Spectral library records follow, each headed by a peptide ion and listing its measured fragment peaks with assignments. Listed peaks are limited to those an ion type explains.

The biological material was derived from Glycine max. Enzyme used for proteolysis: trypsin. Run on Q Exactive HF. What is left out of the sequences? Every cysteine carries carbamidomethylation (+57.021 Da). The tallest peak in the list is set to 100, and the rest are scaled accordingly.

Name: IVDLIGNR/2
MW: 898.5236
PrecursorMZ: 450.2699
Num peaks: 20
72.08 24 immonium V
86.10 100 immonium L/I
87.06 2 immonium N
88.04 14 immonium D
112.09 3 immonium R-NH3
158.09 5 y1-NH3
175.12 20 y1
185.17 42 a2
201.12 5 int(DL-CO)
213.16 9 b2
229.12 4 int(DL)
272.14 2 y2-NH3
328.19 11 b3
329.16 3 y3-NH3
346.18 10 y3
442.24 2 y4-NH3
459.27 10 y4
572.35 14 y5
687.38 32 y6
786.44 5 y7
Confidence: 99%